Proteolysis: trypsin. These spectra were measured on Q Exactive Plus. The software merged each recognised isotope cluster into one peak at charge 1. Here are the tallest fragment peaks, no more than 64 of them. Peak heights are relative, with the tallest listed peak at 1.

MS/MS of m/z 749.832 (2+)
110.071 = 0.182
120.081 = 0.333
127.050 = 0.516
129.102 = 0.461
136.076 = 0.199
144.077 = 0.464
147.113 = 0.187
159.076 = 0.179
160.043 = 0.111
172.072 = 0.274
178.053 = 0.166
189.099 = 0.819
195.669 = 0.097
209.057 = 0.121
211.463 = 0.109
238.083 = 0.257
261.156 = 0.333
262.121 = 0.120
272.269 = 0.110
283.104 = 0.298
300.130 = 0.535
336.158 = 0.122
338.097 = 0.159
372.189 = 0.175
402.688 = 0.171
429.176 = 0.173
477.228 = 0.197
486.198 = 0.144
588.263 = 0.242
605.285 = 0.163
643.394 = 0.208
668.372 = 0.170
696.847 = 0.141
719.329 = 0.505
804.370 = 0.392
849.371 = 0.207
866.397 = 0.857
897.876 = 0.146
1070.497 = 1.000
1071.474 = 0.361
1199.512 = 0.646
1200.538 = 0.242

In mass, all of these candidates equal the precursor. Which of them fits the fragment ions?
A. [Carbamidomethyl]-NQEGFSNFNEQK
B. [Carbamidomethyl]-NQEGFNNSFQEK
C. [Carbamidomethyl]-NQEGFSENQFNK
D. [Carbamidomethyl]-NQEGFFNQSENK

D - [Carbamidomethyl]-NQEGFFNQSENK. Matched fragment ions of the b and y series: 8 for A, 8 for B, 9 for C and 12 for D.

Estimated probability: 90%
Fragment annotation:
ion	m/z
immonium F	120.081
y1-H2O	129.102
a1	144.077
y1	147.113
b1	172.072
y2	261.156
int FN	262.121
b2-NH3	283.104
b2	300.130
y3-H2O	372.189
b3	429.176
y4	477.228
b4	486.198
y5-NH3	588.263
y5	605.285
y6	719.329
y7-NH3	849.371
y7	866.397
y9	1070.497
y10	1199.512